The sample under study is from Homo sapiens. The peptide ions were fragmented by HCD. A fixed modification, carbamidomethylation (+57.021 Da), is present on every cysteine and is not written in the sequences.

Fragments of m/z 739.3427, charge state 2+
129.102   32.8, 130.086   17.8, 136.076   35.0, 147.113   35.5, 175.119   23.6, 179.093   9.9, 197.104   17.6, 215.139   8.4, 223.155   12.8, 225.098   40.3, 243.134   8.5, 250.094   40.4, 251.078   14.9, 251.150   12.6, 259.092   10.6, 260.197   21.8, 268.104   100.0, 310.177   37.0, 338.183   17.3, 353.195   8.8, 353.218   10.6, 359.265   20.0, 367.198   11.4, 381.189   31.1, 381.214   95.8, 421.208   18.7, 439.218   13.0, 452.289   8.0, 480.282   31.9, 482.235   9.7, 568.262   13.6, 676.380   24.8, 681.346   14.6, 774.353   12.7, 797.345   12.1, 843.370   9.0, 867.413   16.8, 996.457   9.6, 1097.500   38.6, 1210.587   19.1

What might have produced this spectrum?
(+43.01)-SHLTEGELEEYK
Est. probability: 99%
Other contenders: none close

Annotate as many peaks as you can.
147.113 y(1)
310.177 y(2)
439.218 y(3)
568.262 y(4)
681.346 y(5)
867.413 y(7)
996.457 y(8)
1097.500 y(9)
1210.587 y(10)
268.104 b(2)
381.189 b(3)
482.235 b(4)
797.345 b(7)
129.102 y(1)-H2O
130.086 y(1)-NH3
421.208 y(3)-H2O
250.094 b(2)-H2O
353.195 a(3)
215.139 internal LT
223.155 internal HL-CO
243.134 internal EL
251.150 internal HL
259.092 internal EE
136.076 Y immonium

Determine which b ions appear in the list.
b2, b3, b4 and b7.

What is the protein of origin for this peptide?
Gamma-adducin (ADD3, Q9UEY8), residues 555 to 566.

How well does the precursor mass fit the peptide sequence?
Calculation gives m/z 739.3439, hence an error of -1.6 ppm.